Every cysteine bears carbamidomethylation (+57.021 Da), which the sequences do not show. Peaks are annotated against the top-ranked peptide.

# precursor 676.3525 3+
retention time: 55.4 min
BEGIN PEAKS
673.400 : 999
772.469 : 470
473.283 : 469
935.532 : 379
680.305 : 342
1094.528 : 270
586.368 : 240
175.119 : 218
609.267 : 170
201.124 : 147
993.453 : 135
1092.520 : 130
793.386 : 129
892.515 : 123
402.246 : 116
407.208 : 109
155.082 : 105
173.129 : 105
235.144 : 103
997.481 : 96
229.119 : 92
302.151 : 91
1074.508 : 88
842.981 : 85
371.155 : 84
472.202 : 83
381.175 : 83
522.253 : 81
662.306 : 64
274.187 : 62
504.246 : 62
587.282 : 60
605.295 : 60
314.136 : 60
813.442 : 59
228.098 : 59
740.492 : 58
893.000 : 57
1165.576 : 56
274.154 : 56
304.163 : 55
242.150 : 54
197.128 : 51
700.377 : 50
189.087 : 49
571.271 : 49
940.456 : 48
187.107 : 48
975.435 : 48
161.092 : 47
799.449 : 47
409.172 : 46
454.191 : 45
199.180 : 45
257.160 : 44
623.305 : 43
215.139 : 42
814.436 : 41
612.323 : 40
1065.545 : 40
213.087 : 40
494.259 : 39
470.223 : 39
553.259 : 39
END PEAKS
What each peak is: y1 +R at 175.119; y2 +V at 274.187; y3 +Q at 402.246; y4 +A at 473.283; y5 +L at 586.368; y6 +S at 673.400; y7 +V at 772.469; y8 +Y at 935.532; b2 +TS at 189.087; b4 +GY at 409.172; b5 +L at 522.253; b6 +T at 623.305; b10 at 993.453; b11 +V at 1092.520; y2-NH3 at 257.160; b3-H2O at 228.098; b5-H2O at 504.246; b6-H2O at 605.295; b10-H2O at 975.435; b11-H2O at 1074.508; a2 at 161.092; a4 at 381.175; a5 at 494.259; internal GP at 155.082; internal SL-CO at 173.129; internal VS at 187.107; internal LT-H2O at 197.128; internal SL at 201.124; internal LT at 215.139; internal PTD at 314.136; internal GPTD at 371.155
Possible peptides:
1. TSGYLTGPTDVYVSLAQVR | very strong
PTMs: none
Formula: C90H143N23O30
Monoisotopic mass: 2026.0371 Da
Explained intensity: 63%
Bonds covered: 13 of 18
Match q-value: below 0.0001
Source protein: Transcription termination factor Rho (rho, Q0RD98)
Taxon: Frankia alni
Neutral mass: 2026.036 Da
Probably mixed in: FGVTANCIAPGFIASDMTR [z=3] - y3 at 407.208; y5 at 609.267; y6 at 680.305; y7 at 793.386; y8 at 940.456; y9 at 997.481; y10 at 1094.528

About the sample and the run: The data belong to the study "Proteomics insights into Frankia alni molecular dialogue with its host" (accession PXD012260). The sample analysed here came from Frankia alni ACN14a. Sample details: strain: ACN14a. Cleavage enzyme: trypsin. Mass spectrometer: Q Exactive.